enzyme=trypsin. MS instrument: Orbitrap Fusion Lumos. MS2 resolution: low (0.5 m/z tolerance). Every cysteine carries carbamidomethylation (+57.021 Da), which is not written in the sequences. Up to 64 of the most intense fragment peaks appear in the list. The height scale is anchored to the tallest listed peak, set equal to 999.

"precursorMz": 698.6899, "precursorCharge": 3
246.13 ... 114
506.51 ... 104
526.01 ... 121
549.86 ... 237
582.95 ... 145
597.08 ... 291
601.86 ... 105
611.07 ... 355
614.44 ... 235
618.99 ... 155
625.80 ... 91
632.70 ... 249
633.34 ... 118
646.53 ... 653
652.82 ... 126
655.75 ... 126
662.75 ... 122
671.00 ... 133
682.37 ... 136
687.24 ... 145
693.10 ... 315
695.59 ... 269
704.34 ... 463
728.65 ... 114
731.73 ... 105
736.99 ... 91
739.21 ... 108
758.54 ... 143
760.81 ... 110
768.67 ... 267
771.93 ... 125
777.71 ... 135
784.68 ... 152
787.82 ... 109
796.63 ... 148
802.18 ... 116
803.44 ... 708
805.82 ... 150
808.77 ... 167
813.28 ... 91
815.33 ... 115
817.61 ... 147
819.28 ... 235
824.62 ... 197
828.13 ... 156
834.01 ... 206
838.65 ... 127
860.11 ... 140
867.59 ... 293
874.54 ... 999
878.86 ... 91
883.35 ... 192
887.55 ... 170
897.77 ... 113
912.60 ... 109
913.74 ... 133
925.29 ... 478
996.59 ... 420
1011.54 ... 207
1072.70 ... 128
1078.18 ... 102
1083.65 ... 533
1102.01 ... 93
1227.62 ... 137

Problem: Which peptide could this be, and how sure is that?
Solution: LRGIEQAVESHAVAEEEAR 99%

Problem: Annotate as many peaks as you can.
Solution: 874.54 (y8) | 803.44 (y7) | 646.53 (b12²⁺) | 1083.65 (b10) | 925.29 (b17²⁺) | 704.34 (y6) | 996.59 (b9) | 611.07 (b11²⁺) | 693.10 (precursor-H2O³⁺) | 867.59 (b8) | 549.86 (y10²⁺) | 614.44 (y11²⁺) | 1011.54 (y9) | 828.13 (y15²⁺) | 1227.62 (y11) | 633.34 (y5) | 246.13 (y2) | 601.86 (b11-H2O²⁺) | 731.73 (b14²⁺) | 506.51 (y9²⁺)